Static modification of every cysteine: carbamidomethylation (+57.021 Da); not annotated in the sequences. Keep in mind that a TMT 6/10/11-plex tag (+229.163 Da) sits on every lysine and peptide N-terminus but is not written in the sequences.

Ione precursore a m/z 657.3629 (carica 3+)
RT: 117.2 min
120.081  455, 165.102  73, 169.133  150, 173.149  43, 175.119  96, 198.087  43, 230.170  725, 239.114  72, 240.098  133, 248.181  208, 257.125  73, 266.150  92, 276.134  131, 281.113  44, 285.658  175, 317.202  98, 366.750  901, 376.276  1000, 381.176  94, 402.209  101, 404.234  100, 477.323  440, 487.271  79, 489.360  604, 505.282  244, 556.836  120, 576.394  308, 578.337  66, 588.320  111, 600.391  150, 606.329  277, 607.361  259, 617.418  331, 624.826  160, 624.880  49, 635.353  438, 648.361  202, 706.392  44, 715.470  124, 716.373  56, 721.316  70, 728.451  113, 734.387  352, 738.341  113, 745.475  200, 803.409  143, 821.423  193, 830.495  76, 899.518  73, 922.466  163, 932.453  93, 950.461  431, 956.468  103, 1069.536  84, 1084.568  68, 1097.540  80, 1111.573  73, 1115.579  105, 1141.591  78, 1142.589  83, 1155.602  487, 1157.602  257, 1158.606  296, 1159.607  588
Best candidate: SSTTQSEFQQQIK
Probability: 0.90
Chemical formula: C79[13C]8H142N20[15N]2O29
Error: +7.4 ppm
Backbone bonds with an ion: 12 of 12
Protein's organism: Homo sapiens
Neutral mass: 1969.067 Da
Explained peaks:
120.081  455 = immonium F, 165.102  73 = n/a, 169.133  150 = n/a, 173.149  43 = n/a, 175.119  96 = n/a, 198.087  43 = n/a, 230.170  725 = tag ion, 239.114  72 = n/a, 240.098  133 = n/a, 248.181  208 = n/a, 257.125  73 = n/a, 266.150  92 = n/a, 276.134  131 = n/a, 281.113  44 = n/a, 285.658  175 = n/a, 317.202  98 = b1, 366.750  901 = n/a, 376.276  1000 = y1, 381.176  94 = n/a, 402.209  101 = n/a, 404.234  100 = b2, 477.323  440 = n/a, 487.271  79 = b3-H2O, 489.360  604 = y2, 505.282  244 = b3, 556.836  120 = n/a, 576.394  308 = n/a, 578.337  66 = a4, 588.320  111 = b4-H2O, 600.391  150 = y3-NH3, 606.329  277 = b4, 607.361  259 = n/a, 617.418  331 = y3, 624.826  160 = n/a, 624.880  49 = n/a, 635.353  438 = n/a, 648.361  202 = n/a, 706.392  44 = a5, 715.470  124 = n/a, 716.373  56 = b5-H2O, 721.316  70 = n/a, 728.451  113 = y4-NH3, 734.387  352 = b5, 738.341  113 = n/a, 745.475  200 = y4, 803.409  143 = b6-H2O, 821.423  193 = b6, 830.495  76 = n/a, 899.518  73 = n/a, 922.466  163 = a7, 932.453  93 = b7-H2O, 950.461  431 = b7, 956.468  103 = n/a, 1069.536  84 = a8, 1084.568  68 = n/a, 1097.540  80 = b8, 1111.573  73 = n/a, 1115.579  105 = n/a, 1141.591  78 = n/a, 1142.589  83 = n/a, 1155.602  487 = n/a, 1157.602  257 = n/a, 1158.606  296 = n/a, 1159.607  588 = n/a

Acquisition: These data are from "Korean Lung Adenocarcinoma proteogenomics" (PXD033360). Species: Homo sapiens. Conditions of this sample: material: lung tissue; clinical group: never-smoker lung adenocarcinoma without EGFR or ALK alteration; extract: tryptic peptides, high-pH reversed-phase fraction, global proteome; fraction: 10. The protease here was trypsin. Fragmentation: HCD; instrument: Q Exactive.